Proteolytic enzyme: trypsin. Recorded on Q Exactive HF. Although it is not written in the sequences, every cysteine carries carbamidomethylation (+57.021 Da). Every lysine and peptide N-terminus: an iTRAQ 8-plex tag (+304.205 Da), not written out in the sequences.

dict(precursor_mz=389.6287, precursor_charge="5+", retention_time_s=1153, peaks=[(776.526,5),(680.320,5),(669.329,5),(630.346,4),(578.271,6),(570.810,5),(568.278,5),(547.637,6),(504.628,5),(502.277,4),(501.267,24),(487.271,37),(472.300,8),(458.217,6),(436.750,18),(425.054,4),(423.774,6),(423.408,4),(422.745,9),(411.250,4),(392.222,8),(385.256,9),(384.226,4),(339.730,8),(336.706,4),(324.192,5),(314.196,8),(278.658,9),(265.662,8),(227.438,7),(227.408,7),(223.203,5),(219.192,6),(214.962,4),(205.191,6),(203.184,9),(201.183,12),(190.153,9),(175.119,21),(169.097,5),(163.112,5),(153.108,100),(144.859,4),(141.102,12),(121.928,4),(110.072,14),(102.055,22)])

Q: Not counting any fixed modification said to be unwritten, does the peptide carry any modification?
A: Nope.

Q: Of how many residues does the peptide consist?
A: The peptide has 12 residues.

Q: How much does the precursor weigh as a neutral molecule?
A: 1943.107 Da, where the mass equals 5 times (m/z − 1.00728).

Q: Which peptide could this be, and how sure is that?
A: EGRPQEPAPAKR
Conf.: high
Lower-ranked matches: none found

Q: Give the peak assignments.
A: Imm-E at 102.055 | y1 at 175.119 | b3++ at 324.192 | y3++ at 339.730 | y5++ at 423.774 | b5++ at 436.750 | y6++ at 472.300 | b6++ at 501.267 | b3-NH3 at 630.346

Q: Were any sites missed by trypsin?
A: Missed sites: 1, after K11.

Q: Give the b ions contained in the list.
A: b3, b5 and b6.

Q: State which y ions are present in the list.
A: y1, y3, y5 and y6.